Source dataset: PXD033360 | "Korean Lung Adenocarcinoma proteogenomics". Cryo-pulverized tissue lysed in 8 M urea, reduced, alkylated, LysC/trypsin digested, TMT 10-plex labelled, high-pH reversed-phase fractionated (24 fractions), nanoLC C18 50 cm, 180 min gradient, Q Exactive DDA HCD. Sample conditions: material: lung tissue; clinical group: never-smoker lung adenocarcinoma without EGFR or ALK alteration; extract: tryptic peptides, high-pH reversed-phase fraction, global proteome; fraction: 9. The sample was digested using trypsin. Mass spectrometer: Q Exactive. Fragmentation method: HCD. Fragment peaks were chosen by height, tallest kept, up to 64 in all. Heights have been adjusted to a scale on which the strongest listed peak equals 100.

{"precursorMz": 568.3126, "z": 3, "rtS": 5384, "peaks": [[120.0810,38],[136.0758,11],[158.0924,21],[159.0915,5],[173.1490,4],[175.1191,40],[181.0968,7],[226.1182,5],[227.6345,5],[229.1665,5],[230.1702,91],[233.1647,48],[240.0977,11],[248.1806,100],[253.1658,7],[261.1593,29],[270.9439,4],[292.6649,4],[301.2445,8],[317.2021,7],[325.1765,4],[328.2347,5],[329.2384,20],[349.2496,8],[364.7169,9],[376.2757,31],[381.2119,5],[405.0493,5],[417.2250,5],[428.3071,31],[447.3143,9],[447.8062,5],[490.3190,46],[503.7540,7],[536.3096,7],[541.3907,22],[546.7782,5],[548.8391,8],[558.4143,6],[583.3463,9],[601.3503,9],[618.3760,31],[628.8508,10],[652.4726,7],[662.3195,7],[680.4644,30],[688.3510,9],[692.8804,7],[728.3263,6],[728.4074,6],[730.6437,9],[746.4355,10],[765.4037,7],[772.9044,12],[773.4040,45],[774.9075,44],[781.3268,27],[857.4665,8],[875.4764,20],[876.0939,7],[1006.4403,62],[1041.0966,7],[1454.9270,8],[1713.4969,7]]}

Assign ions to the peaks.
158.0924 -> y1-NH3; 175.1191 -> y1; 230.1702 -> whole tag; 301.2445 -> a1; 329.2384 -> b1; 349.2496 -> b4++; 428.3071 -> b2; 541.3907 -> b3; 548.8391 -> b8++; 628.8508 -> b9++; 680.4644 -> b4-NH3; 692.8804 -> b10++; 781.3268 -> y7; 1006.4403 -> y9

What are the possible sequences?
(tmt)-VVLRPQSSC(cam)QSGR (0.99)

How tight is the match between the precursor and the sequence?
m/z calculated: 568.3122. Resulting error: +0.7 ppm.

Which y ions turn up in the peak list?
y1, y7 and y9.

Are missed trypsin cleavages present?
Zero missed sites.